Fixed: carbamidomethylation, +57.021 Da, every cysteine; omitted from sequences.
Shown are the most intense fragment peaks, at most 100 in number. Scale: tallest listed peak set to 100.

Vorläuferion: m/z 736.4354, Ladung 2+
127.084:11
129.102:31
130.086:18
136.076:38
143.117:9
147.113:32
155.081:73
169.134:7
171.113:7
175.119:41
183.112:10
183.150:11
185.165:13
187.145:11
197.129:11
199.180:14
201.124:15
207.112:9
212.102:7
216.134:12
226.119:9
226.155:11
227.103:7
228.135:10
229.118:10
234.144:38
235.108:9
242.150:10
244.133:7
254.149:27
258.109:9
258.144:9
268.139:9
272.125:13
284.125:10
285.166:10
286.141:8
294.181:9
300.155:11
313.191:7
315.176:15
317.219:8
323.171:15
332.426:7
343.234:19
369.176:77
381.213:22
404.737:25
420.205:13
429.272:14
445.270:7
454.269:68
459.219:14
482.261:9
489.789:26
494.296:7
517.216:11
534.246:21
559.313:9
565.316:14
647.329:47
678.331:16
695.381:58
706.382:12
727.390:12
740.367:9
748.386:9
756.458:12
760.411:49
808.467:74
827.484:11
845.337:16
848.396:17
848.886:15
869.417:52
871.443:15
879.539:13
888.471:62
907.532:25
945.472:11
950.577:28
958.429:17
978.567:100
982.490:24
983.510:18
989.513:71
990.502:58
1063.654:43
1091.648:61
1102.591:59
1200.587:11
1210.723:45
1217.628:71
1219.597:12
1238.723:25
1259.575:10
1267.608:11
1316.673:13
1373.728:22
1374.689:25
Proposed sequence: QRPIAEIVALFSK (confidence 99%)
Formula: C68H114N18O18
Calculated monoisotopic mass: 1470.8558 Da
Precursor error: +0.3 ppm
Explained intensity: 34%
Bonds covered: 8 of 12
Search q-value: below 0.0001
Ion assignments:
129.102  y1-H2O
130.086  y1-NH3
147.113  y1
216.134  y2-H2O
234.144  y2
268.139  b2-NH3
285.166  b2
381.213  y3
404.737  b7^2
445.270  b8-H2O^2
454.269  b8^2
489.789  b9^2
494.296  y4
695.381  b6
808.467  b7
879.539  a8
907.532  b8
950.577  a9
978.567  b9
1063.654  a10
1091.648  b10
1210.723  a11
1238.723  b11

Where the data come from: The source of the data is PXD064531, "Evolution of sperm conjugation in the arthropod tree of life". Conditions of this sample: organism: Cuerna striata; material: spermatostyles (pooled from several males); extract: SDS-PAGE gel slice, in-gel tryptic digest; fraction: gel slice 2. Digestion of the proteins employed trypsin. Data acquired on Orbitrap Fusion Lumos.